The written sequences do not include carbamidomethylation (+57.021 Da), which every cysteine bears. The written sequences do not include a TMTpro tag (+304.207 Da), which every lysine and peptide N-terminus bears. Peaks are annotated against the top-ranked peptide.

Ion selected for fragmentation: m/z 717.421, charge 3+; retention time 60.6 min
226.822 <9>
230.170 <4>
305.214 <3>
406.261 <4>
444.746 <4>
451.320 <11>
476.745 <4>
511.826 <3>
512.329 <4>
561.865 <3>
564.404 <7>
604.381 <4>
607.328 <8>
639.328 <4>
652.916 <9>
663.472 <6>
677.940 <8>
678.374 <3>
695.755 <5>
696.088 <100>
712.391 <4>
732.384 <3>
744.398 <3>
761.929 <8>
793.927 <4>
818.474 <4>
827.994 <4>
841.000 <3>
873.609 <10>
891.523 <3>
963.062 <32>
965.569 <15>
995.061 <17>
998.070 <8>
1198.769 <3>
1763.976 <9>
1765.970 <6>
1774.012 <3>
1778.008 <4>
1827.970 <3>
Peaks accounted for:
451.32 y1 +K
564.40 y2 +I
663.47 y3 +V
873.61 y5 +PI
1198.77 y8 +PVE
677.94 y9++ +R
406.26 b1 +T
476.75 b6++
639.33 b9++ +PVE
744.40 b11++ +PI
793.93 b12++ +V
732.38 b5-CH4SO
696.09 p-CH4SO+++
305.21 cleaved tag
Ranked matches:
  TGAM[Oxidation]DRPVEPIVIK	99%
Mods: oxidation on M4
Formula: C83[13C]14H166N20[15N]4O27S
Calculated monoisotopic mass: 2149.2426 Da
Order not fixed by the main ion series: G2-D5, P7-E9, P10-I11

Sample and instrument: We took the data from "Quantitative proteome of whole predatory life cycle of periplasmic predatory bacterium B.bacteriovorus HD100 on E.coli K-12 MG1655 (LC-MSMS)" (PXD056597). Taxonomy: Bdellovibrio bacteriovorus HD100. Recorded for this sample: strain: HD100 and K-12 MG1655; material: cell pellet; genotype: wild type; medium: Ca/HEPES buffer. The sample was digested using trypsin. The data come from Orbitrap Fusion Lumos.